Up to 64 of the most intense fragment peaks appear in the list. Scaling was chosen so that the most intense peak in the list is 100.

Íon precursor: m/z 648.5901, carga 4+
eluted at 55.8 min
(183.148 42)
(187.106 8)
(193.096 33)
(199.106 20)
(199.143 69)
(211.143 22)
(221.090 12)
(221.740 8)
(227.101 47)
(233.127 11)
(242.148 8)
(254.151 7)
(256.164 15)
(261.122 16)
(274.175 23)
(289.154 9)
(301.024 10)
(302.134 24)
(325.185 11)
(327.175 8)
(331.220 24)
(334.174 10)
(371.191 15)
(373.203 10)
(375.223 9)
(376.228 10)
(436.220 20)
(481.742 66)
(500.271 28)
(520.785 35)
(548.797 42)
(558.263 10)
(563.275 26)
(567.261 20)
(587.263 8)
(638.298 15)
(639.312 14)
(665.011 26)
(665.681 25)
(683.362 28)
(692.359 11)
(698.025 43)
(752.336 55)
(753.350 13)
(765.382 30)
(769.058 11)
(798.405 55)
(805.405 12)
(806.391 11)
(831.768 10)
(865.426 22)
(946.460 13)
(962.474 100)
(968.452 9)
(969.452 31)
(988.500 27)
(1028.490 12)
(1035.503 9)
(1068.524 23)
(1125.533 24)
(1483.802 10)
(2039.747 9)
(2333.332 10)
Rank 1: VVVSDVPGTTRDPIDSLVTHGDRR
Est. probability: 90%
Mods: none; Chemical formula: C109H183N35O38; Monoisotopic mass: 2590.3463 Da; Intensity explained: 30%; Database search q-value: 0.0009
Fragment matches: b2 (199.143) | y22^3+ (798.405) | y19^3+ (698.025) | y9^2+ (520.785) | y21^3+ (765.382) | y12^2+ (683.362) | b5 (500.271) | y18-17^2+ (988.500) | y18^3+ (665.011) | int. VSD (302.134) | y2 (331.220) | y6^2+ (371.191) | int. VPG (254.151)

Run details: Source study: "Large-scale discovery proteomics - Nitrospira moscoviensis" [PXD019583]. The sample material stems from Nitrospira moscoviensis. Sample details: run type: fraction series; strain: M-1; genome: NZ_CP011801.1; material: cells; medium: NOB mineral salts medium with nitrite; setting: membrane bioreactor, steady state; extract: soluble protein fraction, high pH reversed-phase fractionated; fraction: high pH fraction 5. Digestion was done with trypsin. Instrument | Q Exactive.